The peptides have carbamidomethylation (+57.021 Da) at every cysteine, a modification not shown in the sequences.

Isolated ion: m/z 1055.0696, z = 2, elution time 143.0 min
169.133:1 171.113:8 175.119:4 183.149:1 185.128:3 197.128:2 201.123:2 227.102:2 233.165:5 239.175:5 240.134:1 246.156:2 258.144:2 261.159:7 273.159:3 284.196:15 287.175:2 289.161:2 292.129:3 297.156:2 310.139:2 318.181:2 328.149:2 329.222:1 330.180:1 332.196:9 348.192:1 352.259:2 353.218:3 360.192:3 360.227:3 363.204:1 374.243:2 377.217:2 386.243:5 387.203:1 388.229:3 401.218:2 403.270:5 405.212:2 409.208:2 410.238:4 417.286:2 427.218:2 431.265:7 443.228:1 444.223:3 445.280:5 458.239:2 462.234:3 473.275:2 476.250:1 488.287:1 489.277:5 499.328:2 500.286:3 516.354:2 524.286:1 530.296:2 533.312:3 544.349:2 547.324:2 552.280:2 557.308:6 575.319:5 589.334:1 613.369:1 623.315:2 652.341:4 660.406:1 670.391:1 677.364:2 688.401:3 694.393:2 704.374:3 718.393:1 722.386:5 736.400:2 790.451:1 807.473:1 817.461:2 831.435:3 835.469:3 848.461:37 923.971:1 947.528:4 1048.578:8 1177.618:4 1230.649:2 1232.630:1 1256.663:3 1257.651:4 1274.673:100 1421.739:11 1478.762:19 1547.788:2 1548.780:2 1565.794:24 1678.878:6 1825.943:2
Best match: VALFLSGFPETVPVYTVNR, probability 99%
Modified residues: none
Molecular formula: C100H153N23O27
Calculated monoisotopic mass: 2108.1306 Da
Precursor error: -2.8 ppm
Explained intensity: 77%
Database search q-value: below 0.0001
Measured neutral mass: 2108.125 Da
Stretches of unproven order: V1-A2, P13-V14
Identified fragments: int(VP-28) = 169.13, b2 = 171.11, y1 = 175.12, int(AL) = 185.13, int(VP) = 197.13, int(LS) = 201.12, int(PE) = 227.10, int(LF-28) = 233.17, int(LSG-18) = 240.13, int(LSG) = 258.14, int(LF) = 261.16, b3 = 284.20, y2 = 289.16, int(SGF) = 292.13, int(PET-18) = 310.14, int(PET) = 328.15, int(FLS-18) = 330.18, int(ALF) = 332.20, int(FLS) = 348.19, int(PVY) = 360.19, int(LFL) = 374.24, y3 = 388.23, a4 = 403.27, int(FLSG) = 405.21, int(PETV) = 427.22, b4 = 431.27, int(ALFL) = 445.28, y4 = 489.28, a5 = 516.35, b5 = 544.35, b6-18 = 613.37, y5 = 652.34, a7 = 660.41, b7-18 = 670.39, b7 = 688.40, a8 = 807.47, b8-18 = 817.46, y7-17 = 831.44, b8 = 835.47, y7 = 848.46, y8 = 947.53, y9 = 1048.58, y10 = 1177.62, y11-18 = 1256.66, y11-17 = 1257.65, y11 = 1274.67, y12 = 1421.74, y13 = 1478.76, y14-18 = 1547.79, y14-17 = 1548.78, y14 = 1565.79, y15 = 1678.88, y16 = 1825.94

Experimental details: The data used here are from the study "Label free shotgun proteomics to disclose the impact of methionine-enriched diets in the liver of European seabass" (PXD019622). In terms of species, the sample is from Dicentrarchus labrax. Conditions of this sample: material: liver; time: 85 days of feeding. Peptides were generated by digestion with trypsin. Spectrometer: Q Exactive.